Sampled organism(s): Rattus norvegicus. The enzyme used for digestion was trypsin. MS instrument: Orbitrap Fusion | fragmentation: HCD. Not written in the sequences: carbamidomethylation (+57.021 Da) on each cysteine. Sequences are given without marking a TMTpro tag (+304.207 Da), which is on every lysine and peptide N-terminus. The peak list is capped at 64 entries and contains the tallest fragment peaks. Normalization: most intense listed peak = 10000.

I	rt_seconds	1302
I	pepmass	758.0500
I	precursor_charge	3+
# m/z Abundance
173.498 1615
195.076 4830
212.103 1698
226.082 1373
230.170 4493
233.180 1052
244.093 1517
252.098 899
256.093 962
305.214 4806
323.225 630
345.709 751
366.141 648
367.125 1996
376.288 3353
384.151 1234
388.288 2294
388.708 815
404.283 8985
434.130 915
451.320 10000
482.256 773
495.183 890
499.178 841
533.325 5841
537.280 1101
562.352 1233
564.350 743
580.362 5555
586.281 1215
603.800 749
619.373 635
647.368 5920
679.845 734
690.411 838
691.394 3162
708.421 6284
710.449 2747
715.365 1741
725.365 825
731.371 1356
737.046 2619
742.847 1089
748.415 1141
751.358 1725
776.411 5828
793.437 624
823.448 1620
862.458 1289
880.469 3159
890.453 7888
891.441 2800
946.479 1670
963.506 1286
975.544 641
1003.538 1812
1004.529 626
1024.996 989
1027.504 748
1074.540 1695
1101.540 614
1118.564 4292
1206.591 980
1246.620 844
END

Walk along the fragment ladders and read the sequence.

In neutral form, the 3+ precursor at m/z 758.0500 has a mass of 2271.128 Da.

The y-ion series, read from the C-terminus, with a start of 19.018 (water plus a proton):
y1 451.320: +432.302 = K(+304.21)
y2 580.362: +129.042 = E
y3 708.421: +128.059 = Q
y4 823.448: +115.027 = D
y5 880.469: +57.021 = G
y6 1027.504: +147.035 = M(+15.99)
Remaining mass between the last y ion and MH+: 1244.63 = an open gap

Beginning at a proton (1.007), read the b ions from the N-terminus:
b1 404.283: +403.276 = V with the terminal +304.21
b2 533.325: +129.042 = E
b3 647.368: +114.043 = N
b4 776.411: +129.043 = E
b5 890.453: +114.042 = N
b6 1003.538: +113.085 = L/I

From b 1003.538, y 1027.504 and the neutral mass: 242.10 = a gap (could be N + Q, in either order)

That gives VENENL[242.10]M[Oxidation]GDQEK; these steps do not settle the rest. L stands for leucine or isoleucine, which have the same mass.

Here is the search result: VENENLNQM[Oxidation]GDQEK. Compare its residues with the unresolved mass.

- NQ: calculated 242.102, observed 242.10
Its calculated mass is 2271.130 Da, and the precursor gives 2271.128.

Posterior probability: 99%
Peak assignments: 226.082 [int(EN-H2O)] | 244.093 [int(EN)] | 305.214 [cleaved tag] | 345.709 [y3-H2O^2+] | 376.288 [a1] | 404.283 [b1] | 451.320 [y1] | 533.325 [b2] | 562.352 [y2-H2O] | 580.362 [y2] | 619.373 [a3] | 647.368 [b3] | 690.411 [y3-H2O] | 691.394 [y3-NH3] | 708.421 [y3] | 748.415 [a4] | 776.411 [b4] | 823.448 [y4] | 862.458 [y5-H2O] | 880.469 [y5] | 890.453 [b5] | 963.506 [y6-CH4SO] | 975.544 [a6] | 1003.538 [b6] | 1027.504 [y6]